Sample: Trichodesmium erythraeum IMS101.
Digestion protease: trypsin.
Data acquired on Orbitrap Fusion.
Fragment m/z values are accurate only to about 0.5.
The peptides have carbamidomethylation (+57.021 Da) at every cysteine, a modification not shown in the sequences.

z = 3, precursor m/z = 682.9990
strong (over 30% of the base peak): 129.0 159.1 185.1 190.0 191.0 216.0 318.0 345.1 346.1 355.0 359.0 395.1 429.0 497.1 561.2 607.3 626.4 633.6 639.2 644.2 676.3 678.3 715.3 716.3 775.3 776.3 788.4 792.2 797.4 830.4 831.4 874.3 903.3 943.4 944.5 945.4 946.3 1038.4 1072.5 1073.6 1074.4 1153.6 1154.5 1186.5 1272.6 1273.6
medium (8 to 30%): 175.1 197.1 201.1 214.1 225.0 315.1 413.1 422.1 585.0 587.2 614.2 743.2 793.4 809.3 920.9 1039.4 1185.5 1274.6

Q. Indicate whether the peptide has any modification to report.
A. Negative.

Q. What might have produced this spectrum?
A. YPVTQAQWQAVMGNNPSR
Match probability: 99%

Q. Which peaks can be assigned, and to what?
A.
* 159.1 = imm(W)
* 175.1 = y1
* 359.0 = y3
* 587.2 = y5
* 644.2 = y6
* 775.3 = y7
* 788.4 = b7
* 874.3 = y8
* 945.4 = y9
* 946.3 = y9 13C
* 1272.6 = b11

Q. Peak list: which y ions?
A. y1, y3, y5, y6, y7, y8 and y9.

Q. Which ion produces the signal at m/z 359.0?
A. You are looking at y3 at m/z 359.0, which corresponds to the last 3 residues (PSR), charge 1+.

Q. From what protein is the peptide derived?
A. Sulfatase-modifying factor enzyme-like domain-containing protein (Tery_2415, Q112E2), residues 410 to 427.

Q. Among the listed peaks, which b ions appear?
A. b7 and b11.